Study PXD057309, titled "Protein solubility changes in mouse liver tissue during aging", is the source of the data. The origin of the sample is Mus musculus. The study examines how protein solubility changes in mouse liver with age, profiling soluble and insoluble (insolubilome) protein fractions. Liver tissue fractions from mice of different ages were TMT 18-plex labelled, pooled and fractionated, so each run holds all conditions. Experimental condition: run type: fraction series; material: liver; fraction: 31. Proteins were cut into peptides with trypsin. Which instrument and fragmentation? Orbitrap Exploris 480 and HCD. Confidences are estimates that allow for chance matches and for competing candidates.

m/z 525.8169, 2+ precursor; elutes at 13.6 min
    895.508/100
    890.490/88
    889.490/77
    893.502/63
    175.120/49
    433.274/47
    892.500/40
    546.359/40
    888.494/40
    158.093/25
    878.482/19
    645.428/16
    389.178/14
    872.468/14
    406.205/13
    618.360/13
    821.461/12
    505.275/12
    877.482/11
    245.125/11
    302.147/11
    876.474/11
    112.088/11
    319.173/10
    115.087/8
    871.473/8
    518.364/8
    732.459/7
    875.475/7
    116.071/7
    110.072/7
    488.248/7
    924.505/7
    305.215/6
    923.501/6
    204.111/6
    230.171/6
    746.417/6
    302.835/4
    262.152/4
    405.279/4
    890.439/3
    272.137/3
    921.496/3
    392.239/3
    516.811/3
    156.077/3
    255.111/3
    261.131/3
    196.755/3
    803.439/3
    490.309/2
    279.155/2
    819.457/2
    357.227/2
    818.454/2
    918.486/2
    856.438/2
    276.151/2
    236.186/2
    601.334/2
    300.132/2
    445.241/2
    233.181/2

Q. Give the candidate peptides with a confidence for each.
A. (tmtpro)-QIVSGSR
Confidence in the match: 0.99

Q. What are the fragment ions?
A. 112.088: imm R-NH3, 158.093: y1-NH3, 175.120: y1, 245.125: y2-NH3, 262.152: y2, 302.147: y3-NH3, 305.215: cleaved tag, 319.173: y3, 389.178: y4-NH3, 405.279: a1, 406.205: y4, 433.274: b1, 488.248: y5-NH3, 505.275: y5, 516.811: precursor-H2O 2+, 518.364: a2, 546.359: b2, 601.334: y6-NH3, 618.360: y6, 645.428: b3, 732.459: b4

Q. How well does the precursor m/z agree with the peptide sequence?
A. By calculation the m/z is 525.8150, which means an error of +3.7 ppm.